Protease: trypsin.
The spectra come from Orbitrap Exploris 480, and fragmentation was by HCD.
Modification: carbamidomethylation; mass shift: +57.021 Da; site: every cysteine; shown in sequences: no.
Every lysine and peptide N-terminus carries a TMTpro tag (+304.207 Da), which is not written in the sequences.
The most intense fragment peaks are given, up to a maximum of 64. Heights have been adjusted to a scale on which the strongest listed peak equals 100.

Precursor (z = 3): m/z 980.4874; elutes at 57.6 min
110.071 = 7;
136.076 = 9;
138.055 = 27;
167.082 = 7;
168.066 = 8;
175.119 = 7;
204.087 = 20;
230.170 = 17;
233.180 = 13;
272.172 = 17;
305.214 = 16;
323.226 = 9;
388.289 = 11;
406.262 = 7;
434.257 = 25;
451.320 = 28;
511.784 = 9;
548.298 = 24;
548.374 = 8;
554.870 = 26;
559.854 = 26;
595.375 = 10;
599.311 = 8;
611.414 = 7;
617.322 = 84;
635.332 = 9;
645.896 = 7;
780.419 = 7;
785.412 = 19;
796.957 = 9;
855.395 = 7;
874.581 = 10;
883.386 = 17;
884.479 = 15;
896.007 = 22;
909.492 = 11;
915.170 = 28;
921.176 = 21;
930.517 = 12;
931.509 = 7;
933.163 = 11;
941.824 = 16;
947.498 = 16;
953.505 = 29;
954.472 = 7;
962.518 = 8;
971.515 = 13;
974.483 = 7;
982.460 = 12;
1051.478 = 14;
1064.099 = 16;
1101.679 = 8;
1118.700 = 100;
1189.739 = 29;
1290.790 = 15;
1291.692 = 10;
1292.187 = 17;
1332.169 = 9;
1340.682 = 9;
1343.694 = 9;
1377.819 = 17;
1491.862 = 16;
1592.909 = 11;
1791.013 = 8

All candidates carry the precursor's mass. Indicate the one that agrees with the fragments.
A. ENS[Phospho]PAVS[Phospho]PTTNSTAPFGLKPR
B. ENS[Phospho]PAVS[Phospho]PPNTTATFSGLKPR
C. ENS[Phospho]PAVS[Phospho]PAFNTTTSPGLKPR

Answer: A, ENS[Phospho]PAVS[Phospho]PTTNSTAPFGLKPR. Matches among the b and y ions: 19 for A, 9 for B and 9 for C.

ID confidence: very strong, 98%
Peak labels: 175.119 = y1; 272.172 = y2; 305.214 = cleaved tag; 406.262 = a1; 434.257 = b1; 548.298 = b2; 559.854 = y7++; 595.375 = y8++; 617.322 = b3-H3PO4; 645.896 = y9++; 785.412 = b5-H3PO4; 796.957 = y12++; 855.395 = a5; 874.581 = y5; 883.386 = b5; 884.479 = b6-H3PO4; 896.007 = y14++; 930.517 = y15-H3PO4++; 974.483 = precursor-H2O+++; 982.460 = b6; 1051.478 = b7-H3PO4; 1064.099 = y18-H3PO4++; 1101.679 = y7-NH3; 1118.700 = y7; 1189.739 = y8; 1290.790 = y9; 1377.819 = y10; 1491.862 = y11; 1592.909 = y12; 1791.013 = y14